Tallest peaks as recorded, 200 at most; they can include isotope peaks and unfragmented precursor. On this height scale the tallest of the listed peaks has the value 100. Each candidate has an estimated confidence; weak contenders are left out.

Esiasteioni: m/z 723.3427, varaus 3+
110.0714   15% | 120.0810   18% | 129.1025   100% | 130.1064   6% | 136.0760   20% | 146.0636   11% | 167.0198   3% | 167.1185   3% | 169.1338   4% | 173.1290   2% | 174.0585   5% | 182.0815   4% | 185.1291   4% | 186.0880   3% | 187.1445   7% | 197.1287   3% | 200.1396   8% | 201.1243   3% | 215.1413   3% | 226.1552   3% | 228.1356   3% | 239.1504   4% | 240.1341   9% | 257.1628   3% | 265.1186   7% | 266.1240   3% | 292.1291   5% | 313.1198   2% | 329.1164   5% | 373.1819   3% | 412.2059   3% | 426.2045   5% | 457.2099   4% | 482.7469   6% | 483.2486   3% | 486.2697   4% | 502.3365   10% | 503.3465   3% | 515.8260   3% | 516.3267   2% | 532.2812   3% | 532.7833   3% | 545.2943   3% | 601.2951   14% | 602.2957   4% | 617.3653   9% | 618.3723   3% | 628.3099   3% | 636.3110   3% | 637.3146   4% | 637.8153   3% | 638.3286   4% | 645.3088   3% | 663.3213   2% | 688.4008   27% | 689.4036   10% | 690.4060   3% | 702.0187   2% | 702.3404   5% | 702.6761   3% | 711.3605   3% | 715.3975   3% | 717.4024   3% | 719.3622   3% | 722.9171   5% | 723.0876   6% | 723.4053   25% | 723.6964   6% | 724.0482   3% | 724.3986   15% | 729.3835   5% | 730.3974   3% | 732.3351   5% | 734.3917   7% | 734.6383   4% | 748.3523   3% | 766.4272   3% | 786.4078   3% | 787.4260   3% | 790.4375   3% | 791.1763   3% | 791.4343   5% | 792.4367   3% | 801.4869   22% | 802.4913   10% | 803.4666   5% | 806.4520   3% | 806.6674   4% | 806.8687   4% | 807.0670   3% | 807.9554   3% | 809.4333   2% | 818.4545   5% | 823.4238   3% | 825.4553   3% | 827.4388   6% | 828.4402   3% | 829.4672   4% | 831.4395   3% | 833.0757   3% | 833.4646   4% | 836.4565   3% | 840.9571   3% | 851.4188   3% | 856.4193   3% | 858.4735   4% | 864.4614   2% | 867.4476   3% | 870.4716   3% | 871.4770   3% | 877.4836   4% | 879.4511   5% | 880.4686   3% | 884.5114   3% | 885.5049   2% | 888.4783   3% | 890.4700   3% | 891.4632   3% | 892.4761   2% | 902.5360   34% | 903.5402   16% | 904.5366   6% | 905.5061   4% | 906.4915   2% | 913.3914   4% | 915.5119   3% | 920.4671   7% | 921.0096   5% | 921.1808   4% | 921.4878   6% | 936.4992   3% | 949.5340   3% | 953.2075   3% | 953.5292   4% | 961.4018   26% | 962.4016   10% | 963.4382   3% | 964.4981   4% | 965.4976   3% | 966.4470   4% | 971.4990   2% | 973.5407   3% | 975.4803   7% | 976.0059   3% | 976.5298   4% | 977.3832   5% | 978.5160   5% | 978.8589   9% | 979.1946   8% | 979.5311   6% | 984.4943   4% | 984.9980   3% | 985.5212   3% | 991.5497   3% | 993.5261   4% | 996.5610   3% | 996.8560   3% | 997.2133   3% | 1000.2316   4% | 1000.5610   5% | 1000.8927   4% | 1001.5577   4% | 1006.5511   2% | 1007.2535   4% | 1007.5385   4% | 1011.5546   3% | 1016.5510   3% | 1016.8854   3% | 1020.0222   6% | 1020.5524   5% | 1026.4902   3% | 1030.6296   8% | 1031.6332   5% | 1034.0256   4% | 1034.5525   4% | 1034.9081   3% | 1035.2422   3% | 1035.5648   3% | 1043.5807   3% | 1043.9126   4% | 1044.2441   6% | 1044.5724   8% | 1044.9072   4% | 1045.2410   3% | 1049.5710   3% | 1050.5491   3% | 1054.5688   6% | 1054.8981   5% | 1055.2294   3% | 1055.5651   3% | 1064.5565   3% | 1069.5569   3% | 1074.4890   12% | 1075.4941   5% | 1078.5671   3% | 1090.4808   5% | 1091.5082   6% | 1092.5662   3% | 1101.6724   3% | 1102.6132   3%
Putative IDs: {"RSEIDMNDIKAFYQKM[Oxidation]Y": 0.99}
Modifications: oxidation on M16 | Formula: C95H146N24O30S2 | Mass error: -0.7 ppm | Share of listed intensity explained: 16% | From protein: Annexin A1 (ANXA1, P04083) | Species: Homo sapiens | Residues the ladder does not order: R1-E3, N7-D8, F12-Q14
Peak assignments:
mz,ion
120.0810,F immonium
136.0760,Y immonium
182.0815,y1
265.1186,y2-CH4SO
266.1240,y2-CH4SO isotope
329.1164,y2
373.1819,b3
457.2099,y3
486.2697,b4
601.2951,b5
602.2957,b5 isotope
628.3099,b11-H2O²⁺
637.3146,b11²⁺
637.8153,b11²⁺ isotope
702.3404,b12-NH3²⁺
732.3351,b6
856.4193,b14²⁺
920.4671,b15²⁺
961.4018,b8
962.4016,b8 isotope
966.4470,y7
1074.4890,b9
1075.4941,b9 isotope

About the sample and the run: The study's record names Escherichia coli and Homo sapiens. Data were acquired on peptides that had not been treated with a protease. Instrument = Orbitrap Exploris 480; fragmentation = HCD.